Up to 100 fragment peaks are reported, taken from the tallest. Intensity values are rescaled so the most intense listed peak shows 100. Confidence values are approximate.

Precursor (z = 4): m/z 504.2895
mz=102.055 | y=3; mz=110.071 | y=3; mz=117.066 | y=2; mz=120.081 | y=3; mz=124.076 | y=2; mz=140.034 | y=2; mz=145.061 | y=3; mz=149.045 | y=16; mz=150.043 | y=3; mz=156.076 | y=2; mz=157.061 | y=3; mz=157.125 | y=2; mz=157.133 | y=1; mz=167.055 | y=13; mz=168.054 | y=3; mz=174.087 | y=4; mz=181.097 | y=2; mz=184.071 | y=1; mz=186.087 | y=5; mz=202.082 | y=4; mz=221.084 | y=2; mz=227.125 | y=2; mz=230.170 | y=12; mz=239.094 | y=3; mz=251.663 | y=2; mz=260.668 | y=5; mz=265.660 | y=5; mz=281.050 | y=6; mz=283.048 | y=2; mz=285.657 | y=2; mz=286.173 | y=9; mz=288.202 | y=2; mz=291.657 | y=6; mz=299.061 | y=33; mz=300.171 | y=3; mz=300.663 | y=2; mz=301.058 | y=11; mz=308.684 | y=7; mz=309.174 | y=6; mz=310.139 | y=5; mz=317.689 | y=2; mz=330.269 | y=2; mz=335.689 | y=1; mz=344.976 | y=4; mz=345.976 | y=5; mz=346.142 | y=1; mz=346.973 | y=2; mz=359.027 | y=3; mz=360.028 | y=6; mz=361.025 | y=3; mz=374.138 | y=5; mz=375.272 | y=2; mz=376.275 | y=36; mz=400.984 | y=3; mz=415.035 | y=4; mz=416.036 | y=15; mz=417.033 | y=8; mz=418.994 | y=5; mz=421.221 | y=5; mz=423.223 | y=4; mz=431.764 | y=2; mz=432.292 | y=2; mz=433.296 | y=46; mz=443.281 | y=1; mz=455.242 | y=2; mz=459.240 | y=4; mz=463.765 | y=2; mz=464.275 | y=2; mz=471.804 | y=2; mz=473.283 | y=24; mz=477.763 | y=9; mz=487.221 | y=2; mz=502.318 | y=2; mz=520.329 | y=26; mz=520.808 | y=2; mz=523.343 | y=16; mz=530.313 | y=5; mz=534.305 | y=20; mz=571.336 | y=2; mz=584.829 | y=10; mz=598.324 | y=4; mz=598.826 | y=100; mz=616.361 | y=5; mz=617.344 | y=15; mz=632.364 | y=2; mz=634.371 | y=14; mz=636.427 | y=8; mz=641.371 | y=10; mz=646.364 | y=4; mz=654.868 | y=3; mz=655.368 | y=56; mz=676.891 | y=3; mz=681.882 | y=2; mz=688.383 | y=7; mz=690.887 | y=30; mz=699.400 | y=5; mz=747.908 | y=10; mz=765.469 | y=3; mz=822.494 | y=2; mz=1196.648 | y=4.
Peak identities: y1 = 376.275; y2 = 433.296; y3 = 520.329; y3(2+) = 260.668; y4 = 634.371; y4(2+) = 317.689; b2 = 459.240; b5(2+) = 421.221; b6(2+) = 477.763; b7(2+) = 534.305; b8 = 1196.648; b8(2+) = 598.826; b9(2+) = 655.368; b10(2+) = 690.887; b11(2+) = 747.908; y3-H2O = 502.318; y3-H2O(2+) = 251.663; y4-H2O = 616.361; y4-NH3 = 617.344; y4-H2O(2+) = 308.684; y4-NH3(2+) = 309.174; y5-NH3 = 688.383; b9-H2O(2+) = 646.364; b10-H2O(2+) = 681.882; int. SG-CO = 117.066; int. SG = 145.061; int. NS-CO = 174.087; int. NS-H2O = 184.071; int. AN = 186.087; int. NS = 202.082; imm. E = 102.055; whole tag = 230.170
Matches: {"[+229.1629]-NDRPEILELANSGK[+229.1629]": "99%"}
Modified residues: a TMT 6/10/11-plex tag on the N-terminus and a TMT 6/10/11-plex tag on K14
Elemental formula: C81[13C]8H150N22[15N]2O28
Theoretical neutral mass: 2013.1260 Da
Precursor mass error: +1.4 ppm
Explained intensity: 57%
Neutral mass: 2013.129 Da
Residues whose order the peaks leave open: N1-D2, R3-E5

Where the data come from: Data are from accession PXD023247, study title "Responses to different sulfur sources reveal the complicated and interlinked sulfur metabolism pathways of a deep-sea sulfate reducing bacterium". This one is from Oceanidesulfovibrio marinus. Experimental condition: run type: fraction series; strain: CS1; material: cells. Digestion enzyme: trypsin. Which instrument and fragmentation? Q Exactive Plus and HCD.